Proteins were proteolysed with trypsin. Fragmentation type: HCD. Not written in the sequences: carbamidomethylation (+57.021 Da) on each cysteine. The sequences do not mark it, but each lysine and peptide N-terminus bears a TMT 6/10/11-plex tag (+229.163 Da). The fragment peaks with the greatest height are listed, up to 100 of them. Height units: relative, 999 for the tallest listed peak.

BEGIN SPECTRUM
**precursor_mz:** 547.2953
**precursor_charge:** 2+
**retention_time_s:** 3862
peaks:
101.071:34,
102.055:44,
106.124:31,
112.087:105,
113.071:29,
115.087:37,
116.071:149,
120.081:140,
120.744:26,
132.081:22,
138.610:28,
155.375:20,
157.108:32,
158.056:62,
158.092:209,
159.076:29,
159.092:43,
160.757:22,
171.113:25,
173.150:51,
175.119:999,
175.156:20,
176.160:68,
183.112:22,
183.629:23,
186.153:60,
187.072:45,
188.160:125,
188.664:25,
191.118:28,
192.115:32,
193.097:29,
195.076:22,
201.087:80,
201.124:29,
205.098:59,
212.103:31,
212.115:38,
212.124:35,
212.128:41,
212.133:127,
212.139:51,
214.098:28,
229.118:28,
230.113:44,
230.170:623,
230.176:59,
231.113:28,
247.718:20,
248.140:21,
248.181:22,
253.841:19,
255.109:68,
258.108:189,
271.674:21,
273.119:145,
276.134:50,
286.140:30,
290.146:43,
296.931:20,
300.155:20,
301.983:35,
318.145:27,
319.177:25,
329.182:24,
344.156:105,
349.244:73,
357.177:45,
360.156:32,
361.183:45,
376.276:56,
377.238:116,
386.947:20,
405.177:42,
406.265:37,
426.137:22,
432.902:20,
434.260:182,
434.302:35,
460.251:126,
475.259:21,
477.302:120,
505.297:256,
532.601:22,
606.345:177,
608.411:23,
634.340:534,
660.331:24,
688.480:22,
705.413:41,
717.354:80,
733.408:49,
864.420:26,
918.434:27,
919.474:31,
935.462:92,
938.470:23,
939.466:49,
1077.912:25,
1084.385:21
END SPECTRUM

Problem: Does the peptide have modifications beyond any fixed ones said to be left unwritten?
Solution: None to report.

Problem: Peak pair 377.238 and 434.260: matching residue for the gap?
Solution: The distance between the peaks is 57.022, which fits the residue mass of glycine (G), 57.021.

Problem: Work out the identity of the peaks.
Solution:
- 175.12: y1
- 290.15: y2
- 361.18: y3
- 460.25: y4
- 660.33: y6
- 717.35: y7
- 377.24: b1
- 434.26: b2
- 505.30: b3
- 634.34: b4
- 733.41: b5
- 919.47: b7
- 157.11: y1-H2O
- 158.09: y1-NH3
- 273.12: y2-NH3
- 344.16: y3-NH3
- 349.24: a1
- 406.27: a2
- 477.30: a3
- 606.35: a4
- 705.41: a5
- 159.08: int. AD-CO
- 171.11: int. VA
- 187.07: int. AD
- 201.09: int. AE
- 201.12: int. EV-CO
- 229.12: int. EV
- 258.11: int. GAE
- 286.14: int. VAD
- 300.16: int. AEV
- 357.18: int. GAEV
- 102.06: immonium E
- 112.09: immonium R-NH3
- 120.08: immonium F
- 230.17: whole tag

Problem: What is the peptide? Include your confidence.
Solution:
1. FGAEVADR - 0.99

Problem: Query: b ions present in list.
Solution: b1, b2, b3, b4, b5 and b7.

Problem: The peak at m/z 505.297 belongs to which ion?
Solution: Peak m/z 505.297 -> b3: the first 3 residues (FGA), charge 1+.

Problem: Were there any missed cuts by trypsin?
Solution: None present.